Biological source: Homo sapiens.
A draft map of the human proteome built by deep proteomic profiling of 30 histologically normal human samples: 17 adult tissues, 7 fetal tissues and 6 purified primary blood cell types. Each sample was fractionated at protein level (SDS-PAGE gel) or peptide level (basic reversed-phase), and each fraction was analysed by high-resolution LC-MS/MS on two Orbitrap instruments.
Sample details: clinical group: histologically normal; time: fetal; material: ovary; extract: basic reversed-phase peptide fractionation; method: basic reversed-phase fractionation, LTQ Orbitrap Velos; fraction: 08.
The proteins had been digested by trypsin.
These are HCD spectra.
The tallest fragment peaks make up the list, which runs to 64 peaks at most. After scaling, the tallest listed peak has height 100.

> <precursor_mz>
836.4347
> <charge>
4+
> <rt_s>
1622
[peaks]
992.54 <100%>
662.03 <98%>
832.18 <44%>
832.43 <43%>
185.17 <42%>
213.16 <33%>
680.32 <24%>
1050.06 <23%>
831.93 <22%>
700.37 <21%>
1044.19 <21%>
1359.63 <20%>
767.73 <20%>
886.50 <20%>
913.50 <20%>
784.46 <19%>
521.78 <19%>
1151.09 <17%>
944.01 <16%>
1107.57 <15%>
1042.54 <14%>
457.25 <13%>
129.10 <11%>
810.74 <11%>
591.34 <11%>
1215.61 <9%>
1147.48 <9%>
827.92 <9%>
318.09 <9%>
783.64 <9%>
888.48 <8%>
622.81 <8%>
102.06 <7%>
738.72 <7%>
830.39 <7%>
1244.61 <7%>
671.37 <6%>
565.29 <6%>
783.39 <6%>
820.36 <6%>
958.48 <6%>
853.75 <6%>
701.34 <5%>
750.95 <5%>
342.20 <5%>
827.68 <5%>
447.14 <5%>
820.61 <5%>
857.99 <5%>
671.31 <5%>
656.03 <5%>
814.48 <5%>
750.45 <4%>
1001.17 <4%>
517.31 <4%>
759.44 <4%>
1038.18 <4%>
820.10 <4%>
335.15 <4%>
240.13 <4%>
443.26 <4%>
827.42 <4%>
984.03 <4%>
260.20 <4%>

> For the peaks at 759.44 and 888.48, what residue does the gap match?
For a gap of 129.04, the match is glutamate (E), with residue mass 129.04.

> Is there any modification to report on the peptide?
No modifications to list.

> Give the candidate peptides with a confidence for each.
LVEKSNLEESDDPDGSQIEKIKEEITQLR (firm)

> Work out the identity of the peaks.
immonium E = 102.06, a2 = 185.17, b2 = 213.16, int SDD = 318.09, b3 = 342.20, int ESDD = 447.14, b8++ = 457.25, y4 = 517.31, b9++ = 521.78, b10++ = 565.29, y15+++ = 591.34, b11++ = 622.81, y17+++ = 662.03, b12-H2O++ = 671.31, b6 = 671.37, b12++ = 680.32, y18+++ = 700.37, y19+++ = 738.72, y12++ = 750.45, y12++ M+1 = 750.95, y6 = 759.44, y20+++ = 767.73, y27++++ = 783.39, y27++++ M+1 = 783.64, b7 = 784.46, y21+++ = 810.74, y13++ = 814.48, prec-H2O++++ = 831.93, prec-NH3++++ = 832.18, prec-NH3++++ M+1 = 832.43, y22+++ = 853.75, y14++ = 857.99, y15++ = 886.50, y7 = 888.48, b8 = 913.50, y16++ = 944.01, y25+++ = 958.48, y17-NH3++ = 984.03, y17++ = 992.54, y26+++ = 1001.17, b9 = 1042.54, y27+++ = 1044.19, y18++ = 1050.06, y19++ = 1107.57, y20++ = 1151.09, y21++ = 1215.61, b11 = 1244.61, b12 = 1359.63